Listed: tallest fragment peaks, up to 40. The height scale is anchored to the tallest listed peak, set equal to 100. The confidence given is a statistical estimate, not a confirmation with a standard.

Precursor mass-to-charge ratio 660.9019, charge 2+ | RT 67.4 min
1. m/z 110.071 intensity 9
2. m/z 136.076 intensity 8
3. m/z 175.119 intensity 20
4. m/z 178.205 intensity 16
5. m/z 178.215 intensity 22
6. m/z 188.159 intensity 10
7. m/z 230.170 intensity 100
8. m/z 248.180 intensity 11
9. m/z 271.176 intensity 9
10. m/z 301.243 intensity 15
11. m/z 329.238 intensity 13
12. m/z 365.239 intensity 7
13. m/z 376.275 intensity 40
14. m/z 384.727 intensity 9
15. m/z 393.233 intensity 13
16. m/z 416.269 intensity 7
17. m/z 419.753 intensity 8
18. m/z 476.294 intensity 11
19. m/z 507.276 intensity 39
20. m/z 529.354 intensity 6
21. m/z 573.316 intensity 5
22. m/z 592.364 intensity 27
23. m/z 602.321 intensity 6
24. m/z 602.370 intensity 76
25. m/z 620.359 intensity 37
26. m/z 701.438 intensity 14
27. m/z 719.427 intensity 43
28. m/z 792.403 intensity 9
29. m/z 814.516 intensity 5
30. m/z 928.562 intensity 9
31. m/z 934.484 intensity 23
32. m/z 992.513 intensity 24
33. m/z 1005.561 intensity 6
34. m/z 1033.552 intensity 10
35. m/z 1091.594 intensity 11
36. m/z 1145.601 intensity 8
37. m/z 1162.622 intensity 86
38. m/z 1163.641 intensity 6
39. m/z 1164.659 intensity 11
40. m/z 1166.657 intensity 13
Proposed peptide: (tmt)-YNIVPEK(tmt)
Estimated confidence: 0.98
Formula: C56[13C]8H103N11[15N]2O16; Theoretical neutral mass: 1319.7855 Da; Mass error: +2.8 ppm; Bond coverage: 5 of 6; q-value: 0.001; Order not shown by the fragments: P5-E6
Peak assignments:
1. m/z 110.071 intensity 9 ion ?
2. m/z 136.076 intensity 8 ion Imm-Y
3. m/z 175.119 intensity 20 ion ?
4. m/z 178.205 intensity 16 ion ?
5. m/z 178.215 intensity 22 ion ?
6. m/z 188.159 intensity 10 ion ?
7. m/z 230.170 intensity 100 ion whole tag
8. m/z 248.180 intensity 11 ion ?
9. m/z 271.176 intensity 9 ion ?
10. m/z 301.243 intensity 15 ion ?
11. m/z 329.238 intensity 13 ion ?
12. m/z 365.239 intensity 7 ion a1
13. m/z 376.275 intensity 40 ion y1
14. m/z 384.727 intensity 9 ion ?
15. m/z 393.233 intensity 13 ion b1
16. m/z 416.269 intensity 7 ion ?
17. m/z 419.753 intensity 8 ion ?
18. m/z 476.294 intensity 11 ion ?
19. m/z 507.276 intensity 39 ion b2
20. m/z 529.354 intensity 6 ion ?
21. m/z 573.316 intensity 5 ion ?
22. m/z 592.364 intensity 27 ion a3
23. m/z 602.321 intensity 6 ion ?
24. m/z 602.370 intensity 76 ion y3
25. m/z 620.359 intensity 37 ion b3
26. m/z 701.438 intensity 14 ion y4
27. m/z 719.427 intensity 43 ion b4
28. m/z 792.403 intensity 9 ion ?
29. m/z 814.516 intensity 5 ion y5
30. m/z 928.562 intensity 9 ion y6
31. m/z 934.484 intensity 23 ion ?
32. m/z 992.513 intensity 24 ion ?
33. m/z 1005.561 intensity 6 ion ?
34. m/z 1033.552 intensity 10 ion ?
35. m/z 1091.594 intensity 11 ion ?
36. m/z 1145.601 intensity 8 ion ?
37. m/z 1162.622 intensity 86 ion ?
38. m/z 1163.641 intensity 6 ion ?
39. m/z 1164.659 intensity 11 ion ?
40. m/z 1166.657 intensity 13 ion ?

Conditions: In terms of species, the sample is from Felis catus. Enzyme: trypsin. The experiment used Orbitrap Fusion Lumos as its mass spectrometer.